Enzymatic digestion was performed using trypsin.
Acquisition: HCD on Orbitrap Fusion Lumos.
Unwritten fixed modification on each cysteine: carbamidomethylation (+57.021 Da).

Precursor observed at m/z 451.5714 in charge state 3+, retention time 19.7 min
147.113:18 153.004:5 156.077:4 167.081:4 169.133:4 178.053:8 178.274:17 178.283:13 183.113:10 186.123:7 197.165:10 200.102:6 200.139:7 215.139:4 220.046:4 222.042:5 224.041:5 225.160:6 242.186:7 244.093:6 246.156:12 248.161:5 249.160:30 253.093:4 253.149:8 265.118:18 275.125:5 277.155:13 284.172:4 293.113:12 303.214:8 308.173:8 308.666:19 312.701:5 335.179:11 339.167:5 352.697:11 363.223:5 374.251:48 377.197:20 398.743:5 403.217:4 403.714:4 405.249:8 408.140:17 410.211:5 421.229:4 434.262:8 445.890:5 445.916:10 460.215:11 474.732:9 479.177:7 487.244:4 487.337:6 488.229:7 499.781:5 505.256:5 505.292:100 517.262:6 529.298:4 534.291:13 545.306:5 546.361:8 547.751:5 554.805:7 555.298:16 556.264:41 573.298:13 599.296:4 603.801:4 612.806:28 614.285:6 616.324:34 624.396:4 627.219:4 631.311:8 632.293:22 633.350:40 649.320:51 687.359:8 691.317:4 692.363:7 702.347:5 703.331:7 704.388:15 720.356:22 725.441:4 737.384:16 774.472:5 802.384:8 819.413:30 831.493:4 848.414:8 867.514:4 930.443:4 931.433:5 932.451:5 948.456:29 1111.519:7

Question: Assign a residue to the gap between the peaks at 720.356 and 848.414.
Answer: The gap equals 128.058 and corresponds to glutamine (Q), which has a residue mass of 128.059.

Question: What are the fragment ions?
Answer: 505.292 y4+ | 649.320 b5+ | 374.251 y3+ | 556.264 y9++ | 633.350 y5+ | 616.324 y5-NH3+ | 819.413 y7+ | 249.160 internal LY-CO | 948.456 y8+ | 612.806 y10++ | 720.356 b6+ | 632.293 b5-NH3+ | 308.666 y5-NH3++ | 147.113 y1+ | 265.118 internal YE-CO | 408.140 internal YED | 704.388 y6+ | 534.291 b4+ | 277.155 internal LY | 293.113 internal YE | 352.697 y6++ | 474.732 y8++ | 802.384 y7-NH3+ | 848.414 b7+ | 253.149 y4++ | 687.359 y6-NH3+ | 405.249 b3+ | 303.214 y2+ | 631.311 b5-H2O+ | 1111.519 y9+ | 242.186 b2+ | 479.177 internal YEDA | 692.363 a6+ | 703.331 b6-NH3+ | 517.262 b4-NH3+ | 200.102 internal AQ | 225.160 b2-NH3+ | 410.211 y7++ | 547.751 y9-NH3++ | 702.347 b6-H2O+ | 931.433 y8-NH3+ | 603.801 b10++ | 487.244 internal QMAR | 930.443 y8-H2O+

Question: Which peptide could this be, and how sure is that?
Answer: KLYEDAQMARK
Confidence in the match: 0.99